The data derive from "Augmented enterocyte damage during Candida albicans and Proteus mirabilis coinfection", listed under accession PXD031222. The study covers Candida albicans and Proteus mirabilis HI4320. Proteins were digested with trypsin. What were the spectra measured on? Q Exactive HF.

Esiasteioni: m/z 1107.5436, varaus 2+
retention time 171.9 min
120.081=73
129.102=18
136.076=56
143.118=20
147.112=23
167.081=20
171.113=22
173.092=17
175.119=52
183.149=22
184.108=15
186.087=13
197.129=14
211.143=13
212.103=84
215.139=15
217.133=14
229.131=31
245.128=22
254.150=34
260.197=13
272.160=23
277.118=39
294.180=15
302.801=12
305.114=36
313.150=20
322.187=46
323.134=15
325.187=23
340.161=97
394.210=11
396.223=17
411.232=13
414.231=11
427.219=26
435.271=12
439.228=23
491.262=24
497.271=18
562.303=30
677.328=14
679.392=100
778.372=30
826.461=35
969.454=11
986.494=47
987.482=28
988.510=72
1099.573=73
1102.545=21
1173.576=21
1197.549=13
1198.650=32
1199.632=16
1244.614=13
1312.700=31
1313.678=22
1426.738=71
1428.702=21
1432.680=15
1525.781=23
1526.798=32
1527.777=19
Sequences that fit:
1. SDFPNQVNNVLC(+57.02)FPFIFR, 99%
Elemental formula: C103H148N26O27S; Calculated mass: 2213.0728 Da; Precursor mass error: -0.1 ppm; Matched intensity: 39%; Backbone bonds with an ion: 11 of 17; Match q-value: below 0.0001; From protein: NADP-dependent malic enzyme (maeB, B4EY66); Residues: 312-329; Observed mass: 2213.073 Da
Labelled peaks:
120.081=73 <F immonium>
129.102=18 <none>
136.076=56 <none>
143.118=20 <none>
147.112=23 <none>
167.081=20 <none>
171.113=22 <none>
173.092=17 <none>
175.119=52 <y1>
183.149=22 <none>
184.108=15 <none>
186.087=13 <none>
197.129=14 <none>
211.143=13 <none>
212.103=84 <none>
215.139=15 <none>
217.133=14 <none>
229.131=31 <none>
245.128=22 <none>
254.150=34 <none>
260.197=13 <none>
272.160=23 <none>
277.118=39 <none>
294.180=15 <none>
302.801=12 <none>
305.114=36 <none>
313.150=20 <none>
322.187=46 <y2>
323.134=15 <none>
325.187=23 <none>
340.161=97 <internal-PNQ>
394.210=11 <none>
396.223=17 <none>
411.232=13 <none>
414.231=11 <none>
427.219=26 <none>
435.271=12 <y3>
439.228=23 <internal-PNQV>
491.262=24 <none>
497.271=18 <none>
562.303=30 <none>
677.328=14 <none>
679.392=100 <y5>
778.372=30 <none>
826.461=35 <y6>
969.454=11 <y7-17>
986.494=47 <y7>
987.482=28 <none>
988.510=72 <none>
1099.573=73 <y8>
1102.545=21 <none>
1173.576=21 <none>
1197.549=13 <none>
1198.650=32 <y9>
1199.632=16 <none>
1244.614=13 <none>
1312.700=31 <y10>
1313.678=22 <none>
1426.738=71 <y11>
1428.702=21 <none>
1432.680=15 <none>
1525.781=23 <y12>
1526.798=32 <none>
1527.777=19 <none>